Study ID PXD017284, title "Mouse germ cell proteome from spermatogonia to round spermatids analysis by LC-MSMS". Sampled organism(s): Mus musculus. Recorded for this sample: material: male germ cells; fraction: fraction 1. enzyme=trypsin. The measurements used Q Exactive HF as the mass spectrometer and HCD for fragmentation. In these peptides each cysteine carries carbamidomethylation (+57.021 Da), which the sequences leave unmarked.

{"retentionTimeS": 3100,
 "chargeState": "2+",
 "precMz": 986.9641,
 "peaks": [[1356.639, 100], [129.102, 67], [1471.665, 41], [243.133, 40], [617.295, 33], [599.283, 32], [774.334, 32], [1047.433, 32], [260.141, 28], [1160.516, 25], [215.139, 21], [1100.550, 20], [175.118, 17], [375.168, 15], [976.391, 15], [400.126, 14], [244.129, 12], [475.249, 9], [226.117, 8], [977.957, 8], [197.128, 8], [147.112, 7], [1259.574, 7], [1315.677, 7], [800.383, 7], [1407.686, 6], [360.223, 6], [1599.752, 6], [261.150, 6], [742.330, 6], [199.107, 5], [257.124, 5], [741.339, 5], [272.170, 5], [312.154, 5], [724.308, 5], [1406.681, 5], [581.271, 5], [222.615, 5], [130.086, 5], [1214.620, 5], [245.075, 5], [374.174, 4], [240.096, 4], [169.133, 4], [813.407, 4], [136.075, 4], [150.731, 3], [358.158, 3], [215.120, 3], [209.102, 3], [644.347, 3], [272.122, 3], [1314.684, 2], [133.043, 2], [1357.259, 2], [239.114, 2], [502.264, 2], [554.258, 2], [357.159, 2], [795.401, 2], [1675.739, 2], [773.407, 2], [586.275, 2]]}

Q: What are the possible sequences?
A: ELMKDPVIASDGYSYER
How sure: very high

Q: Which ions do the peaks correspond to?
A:
136.075  Imm-Y
169.133  internal PV-28
175.118  y1
197.128  internal PV
215.139  a2
243.133  b2
244.129  internal KD
260.141  internal MK
312.154  internal DPV
374.174  b3
375.168  internal MKD
502.264  b4
554.258  y4
599.283  b5-18
617.295  b5
774.334  y6
795.401  b7-18
800.383  y14(2+)
813.407  b7
976.391  y8
977.957  parent-18(2+)
1047.433  y9
1160.516  y10
1259.574  y11
1356.639  y12
1471.665  y13
1599.752  y14

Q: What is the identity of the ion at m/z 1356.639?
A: Assignment for m/z 1356.639: y12, i.e. the last 12 residues (PVIASDGYSYER), charge 1+.

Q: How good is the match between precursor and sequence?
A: Compared with the calculated m/z (986.9697), the error amounts to -5.6 ppm.

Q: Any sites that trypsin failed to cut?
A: Yes; the enzyme missed 1, after K4.

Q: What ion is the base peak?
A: The peak at m/z 1356.639 comes from y12, that is, the last 12 residues (PVIASDGYSYER), charge 1+.